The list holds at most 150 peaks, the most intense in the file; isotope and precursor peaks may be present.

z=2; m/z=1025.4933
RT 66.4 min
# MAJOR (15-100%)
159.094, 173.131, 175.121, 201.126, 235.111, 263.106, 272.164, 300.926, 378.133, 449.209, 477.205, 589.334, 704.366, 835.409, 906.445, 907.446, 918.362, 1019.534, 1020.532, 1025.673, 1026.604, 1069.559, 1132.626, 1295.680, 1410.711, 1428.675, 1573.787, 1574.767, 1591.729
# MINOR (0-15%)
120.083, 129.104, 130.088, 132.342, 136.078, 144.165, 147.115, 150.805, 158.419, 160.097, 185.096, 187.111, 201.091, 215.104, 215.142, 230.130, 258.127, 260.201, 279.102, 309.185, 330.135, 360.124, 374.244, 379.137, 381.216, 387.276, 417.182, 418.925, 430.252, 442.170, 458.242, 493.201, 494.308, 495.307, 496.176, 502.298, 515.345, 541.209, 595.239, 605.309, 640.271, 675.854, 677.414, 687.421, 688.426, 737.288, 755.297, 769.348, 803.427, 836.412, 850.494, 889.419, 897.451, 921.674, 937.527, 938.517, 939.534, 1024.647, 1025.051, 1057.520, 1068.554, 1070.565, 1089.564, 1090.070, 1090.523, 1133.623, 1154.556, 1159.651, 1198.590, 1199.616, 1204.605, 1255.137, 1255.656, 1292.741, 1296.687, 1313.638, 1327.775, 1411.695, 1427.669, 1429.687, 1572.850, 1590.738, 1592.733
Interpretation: DFDVYDYIIAMDSQNLK
Reliability: near certain, 99%
Molecular formula: C92H136N20O31S
Calculated mass: 2048.9401 Da
Precursor error: +15.6 ppm
Observed mass: 2048.972 Da
Order taken from the database: D1-F2, S13-Q14
Assignments: immonium F 120.08 | y(1)-H2O 129.10 | y(1)-NH3 130.09 | immonium Y 136.08 | y(1) 147.12 | internal DV-CO 187.11 | internal DV 215.10 | a(2) 235.11 | y(2) 260.20 | b(2) 263.11 | internal YD 279.10 | b(3)-H2O 360.12 | y(3) 374.24 | b(3) 378.13 | b(3) M+1 379.14 | a(4) 449.21 | b(4) 477.21 | internal DVYD 493.20 | y(5) 589.33 | b(5) 640.27 | y(6) 704.37 | b(6)-H2O 737.29 | b(6) 755.30 | y(7) 835.41 | y(7) M+1 836.41 | y(8)-NH3 889.42 | y(8) 906.45 | y(8) M+1 907.45 | b(7) 918.36 | y(9) 1019.53 | y(9) M+1 1020.53 | y(10) 1132.63 | y(10) M+1 1133.62 | y(11) 1295.68 | y(11) M+1 1296.69 | y(12) 1410.71 | y(13) 1573.79
Likely interfering peptide: TVAWYDNEMSYTAQLVR (2+), giving y(1) 175.12 | b(2) 201.13 | b(3) 272.16 | y(3) 387.28 | b(4) 458.24 | y(6) 687.42 | y(7) 850.49 | y(8) 937.53

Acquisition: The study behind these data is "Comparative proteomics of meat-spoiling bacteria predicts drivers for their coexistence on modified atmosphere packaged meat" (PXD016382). The sample: material: bacterial cells; medium: meat simulation medium; time: exponential growth phase. Digestion was done with trypsin. Peptides were fragmented with HCD and the spectra were recorded on Q Exactive HF-X.